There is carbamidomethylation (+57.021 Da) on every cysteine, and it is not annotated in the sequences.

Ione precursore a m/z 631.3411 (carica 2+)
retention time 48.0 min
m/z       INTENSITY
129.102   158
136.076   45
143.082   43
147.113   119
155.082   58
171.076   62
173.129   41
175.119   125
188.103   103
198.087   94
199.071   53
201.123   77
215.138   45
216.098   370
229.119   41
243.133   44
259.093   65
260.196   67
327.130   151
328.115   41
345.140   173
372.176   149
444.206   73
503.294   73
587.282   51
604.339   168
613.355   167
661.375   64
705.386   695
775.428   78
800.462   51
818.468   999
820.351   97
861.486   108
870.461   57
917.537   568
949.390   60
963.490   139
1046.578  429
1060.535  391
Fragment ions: y1 at 175.119, a2 at 188.103, b2-H2O at 198.087, b2-NH3 at 199.071, int EV-CO at 201.123, int LT at 215.138, b2 at 216.098, int EV at 229.119, b3-H2O at 327.130, b3-NH3 at 328.115, b3 at 345.140, b4 at 444.206, y4 at 503.294, y5 at 604.339, y6 at 705.386, y7-H2O at 800.462, y7 at 818.468, y8 at 917.537, y9 at 1046.578
Likeliest peptide: NTEVLTTTQVR (prob. 0.99)
PTMs: none
Monoisotopic mass: 1260.6674 Da
Share of listed intensity explained: 68%
Bond coverage: 7 of 10
Neutral mass: 1260.668 Da

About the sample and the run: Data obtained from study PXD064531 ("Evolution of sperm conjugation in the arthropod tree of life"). Experimental condition: organism: Cuerna striata; material: spermatostyles (pooled from several males); extract: SDS-PAGE gel slice, in-gel tryptic digest; fraction: gel slice 2. The protein sample was treated with trypsin for digestion. MS used: Orbitrap Fusion Lumos.